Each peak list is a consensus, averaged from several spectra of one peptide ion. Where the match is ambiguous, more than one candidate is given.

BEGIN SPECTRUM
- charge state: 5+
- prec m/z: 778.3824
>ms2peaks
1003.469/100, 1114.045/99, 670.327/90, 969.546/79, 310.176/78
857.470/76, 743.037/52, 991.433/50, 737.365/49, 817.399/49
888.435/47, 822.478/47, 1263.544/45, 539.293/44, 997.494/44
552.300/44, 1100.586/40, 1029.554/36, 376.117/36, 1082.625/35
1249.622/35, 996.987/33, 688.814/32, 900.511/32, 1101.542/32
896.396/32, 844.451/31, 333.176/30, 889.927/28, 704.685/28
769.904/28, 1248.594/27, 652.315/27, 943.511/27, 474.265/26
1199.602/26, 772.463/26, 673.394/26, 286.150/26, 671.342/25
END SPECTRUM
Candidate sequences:
* ERPGVMFADMELIGIPHTIVLGDRN(deam)LDN(deam)DDIEYK (0.90)
PTMs: deamidation on N25 and deamidation on N28
Calculated mass: 3886.8757 Da
Explained intensity: 36%
Backbone bonds with an ion: 10 of 33
Source protein: Proline--tRNA ligase (proS, P16659)
Stretches of unproven order: E1-R2, P3-V5, M10-E11, I13-D30, I31-E32, Y33-K34
Marked peaks: 286.150 = b2, 310.176 = y2, 376.117 = DME internal, 539.293 = b5, 552.300 = y4, 652.315 = b6-18, 670.327 = b6, 688.814 = b12^2, 817.399 = b7, 888.435 = b8, 1003.469 = b9, 1263.544 = b11

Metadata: The sample analysed here came from Escherichia coli. The technique used to fragment the peptides was HCD.